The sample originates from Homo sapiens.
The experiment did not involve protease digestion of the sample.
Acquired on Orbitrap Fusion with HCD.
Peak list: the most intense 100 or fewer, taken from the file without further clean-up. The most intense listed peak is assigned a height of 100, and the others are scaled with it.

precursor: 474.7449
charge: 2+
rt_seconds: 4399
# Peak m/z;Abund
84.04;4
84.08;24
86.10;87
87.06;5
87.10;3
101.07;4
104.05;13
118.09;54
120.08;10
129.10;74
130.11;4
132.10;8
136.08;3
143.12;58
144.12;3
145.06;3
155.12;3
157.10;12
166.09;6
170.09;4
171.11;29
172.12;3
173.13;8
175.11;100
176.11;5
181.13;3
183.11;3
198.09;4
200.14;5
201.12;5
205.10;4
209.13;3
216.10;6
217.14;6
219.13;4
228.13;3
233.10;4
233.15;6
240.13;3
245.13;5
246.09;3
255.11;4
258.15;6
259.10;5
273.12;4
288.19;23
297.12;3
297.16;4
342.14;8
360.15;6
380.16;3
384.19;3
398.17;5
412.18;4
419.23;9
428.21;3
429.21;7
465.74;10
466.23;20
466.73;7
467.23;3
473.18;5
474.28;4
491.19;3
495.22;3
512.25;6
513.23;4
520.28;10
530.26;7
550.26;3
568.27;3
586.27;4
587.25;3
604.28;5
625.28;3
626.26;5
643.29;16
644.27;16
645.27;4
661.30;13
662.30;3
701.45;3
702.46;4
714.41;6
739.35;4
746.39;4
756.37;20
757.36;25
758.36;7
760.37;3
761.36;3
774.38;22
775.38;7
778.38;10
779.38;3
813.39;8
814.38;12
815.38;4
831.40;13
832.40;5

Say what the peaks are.
y_1	118.09
y_2	175.11
y_3	288.19
y_4	419.23
y_5	520.28
y_8	778.38
b_2	171.11
b_3	258.15
b_5	429.21
b_6	530.26
b_7	661.30
b_8	774.38
b_9	831.40
y_2-18	157.10
y_8-18	760.37
y_8-17	761.36
b_3-18	240.13
b_4-18	297.16
b_5-17	412.18
b_6-18	512.25
b_6-17	513.23
b_7-18	643.29
b_7-17	644.27
b_8-18	756.37
b_8-17	757.36
b_9-18	813.39
b_9-17	814.38
a_2	143.12
a_8	746.39
precursor-18^2+	465.74
precursor-17^2+	466.23
int(SG)	145.06
int(LS-28)	173.13
int(LS-18)	183.11
int(NT-18)	198.09
int(LS)	201.12
int(TM-28)	205.10
int(NT)	216.10
int(ML-28)	217.14
int(TM)	233.10
int(ML)	245.13
int(GNT-18)	255.11
int(SGN)	259.10
int(GNT)	273.12
int(SGNT)	360.15
immonium L/I	86.10
immonium N	87.06
immonium M	104.05
immonium L/I 13C	87.10
a_2 13C	144.12
b_2 13C	172.12
y_2 13C	176.11
precursor-17^2+ 13C	466.73
b_7-17 13C	645.27
b_7 13C	662.30
b_8-17 13C	758.36
b_8 13C	775.38
y_8 13C	779.38
b_9-17 13C	815.38
b_9 13C	832.40

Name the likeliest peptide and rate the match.
GLSGNTMLGV
Estimated probability: 99%

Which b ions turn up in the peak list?
b2, b3, b5, b6, b7, b8 and b9.

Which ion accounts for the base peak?
m/z: 175.11 | Ion: y_2 | Description: the last 2 residues (GV), charge 1+

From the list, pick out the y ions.
y1, y2, y3, y4, y5 and y8.